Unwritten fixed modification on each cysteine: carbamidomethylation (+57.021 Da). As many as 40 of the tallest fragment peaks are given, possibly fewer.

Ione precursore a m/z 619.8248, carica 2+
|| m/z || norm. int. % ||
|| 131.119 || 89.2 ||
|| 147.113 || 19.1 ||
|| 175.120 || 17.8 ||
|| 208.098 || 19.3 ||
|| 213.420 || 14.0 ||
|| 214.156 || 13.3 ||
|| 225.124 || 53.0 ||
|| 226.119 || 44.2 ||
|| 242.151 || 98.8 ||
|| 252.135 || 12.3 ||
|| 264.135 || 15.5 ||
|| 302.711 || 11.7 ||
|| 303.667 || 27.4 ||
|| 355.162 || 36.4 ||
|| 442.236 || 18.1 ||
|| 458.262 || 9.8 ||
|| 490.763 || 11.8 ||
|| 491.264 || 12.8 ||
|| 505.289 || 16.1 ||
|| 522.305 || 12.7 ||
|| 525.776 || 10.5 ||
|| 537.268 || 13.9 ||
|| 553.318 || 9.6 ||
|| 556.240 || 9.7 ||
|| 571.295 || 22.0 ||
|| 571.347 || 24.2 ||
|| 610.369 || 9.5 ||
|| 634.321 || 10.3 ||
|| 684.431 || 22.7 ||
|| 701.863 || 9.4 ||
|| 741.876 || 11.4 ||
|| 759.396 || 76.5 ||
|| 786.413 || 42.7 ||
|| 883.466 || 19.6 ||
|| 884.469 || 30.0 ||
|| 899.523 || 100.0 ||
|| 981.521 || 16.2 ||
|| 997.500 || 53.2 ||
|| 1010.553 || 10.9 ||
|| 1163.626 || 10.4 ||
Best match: LQSQLLS(+79.97)IEK [0.65]; or LQSQLLS(+79.97)LEK [0.35]
Mass alone cannot separate the I and L versions.
Neutral mass: 1237.635 Da
Fragment assignments (best match): y1 = 147.113, a2 = 214.156, b2-NH3 = 225.124, b2 = 242.151, y4-H3PO4 = 458.262, y4 = 556.240, y5-H3PO4 = 571.347, y6-H3PO4 = 684.431, y8-H3PO4 = 899.523, y8 = 997.500

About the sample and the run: Organism of origin: Homo sapiens. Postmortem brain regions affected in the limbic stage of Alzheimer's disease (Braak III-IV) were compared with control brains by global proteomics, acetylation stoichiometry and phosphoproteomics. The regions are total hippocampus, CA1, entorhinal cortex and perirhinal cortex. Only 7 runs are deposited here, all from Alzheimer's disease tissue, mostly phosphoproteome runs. Sample details: material: brain tissue, perirhinal cortex; clinical group: Alzheimer's disease (Braak stage III-IV); extract: Fe(III)-IMAC phosphopeptide enrichment. Digested with trypsin. Setup: Q Exactive HF, HCD.